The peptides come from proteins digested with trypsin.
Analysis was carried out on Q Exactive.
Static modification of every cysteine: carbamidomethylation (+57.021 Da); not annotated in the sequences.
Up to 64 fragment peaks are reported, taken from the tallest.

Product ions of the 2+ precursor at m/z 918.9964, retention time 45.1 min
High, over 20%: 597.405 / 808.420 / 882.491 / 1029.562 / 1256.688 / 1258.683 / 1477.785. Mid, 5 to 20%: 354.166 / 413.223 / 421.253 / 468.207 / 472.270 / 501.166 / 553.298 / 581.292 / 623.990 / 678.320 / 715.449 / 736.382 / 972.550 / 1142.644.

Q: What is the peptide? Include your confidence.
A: (-17.03)-QLENLNLFPHNIVFR (confidence 99%)

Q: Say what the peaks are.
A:
354.166: b3
421.253: y3
468.207: b4
553.298: a5
581.292: b5
808.420: b7
882.491: y7
1029.562: y8
1142.644: y9
1256.688: y10

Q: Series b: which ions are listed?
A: b3, b4, b5 and b7.

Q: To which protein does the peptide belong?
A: UDP-glycosyltransferase 79B2 (UGT79B2, Q9T080), residues 47 to 61; it is shared, with other genes numbering 1.

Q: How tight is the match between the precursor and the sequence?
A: Against the calculated m/z of 918.9914, the error is +5.4 ppm.

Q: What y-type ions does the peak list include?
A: y3, y7, y8, y9 and y10.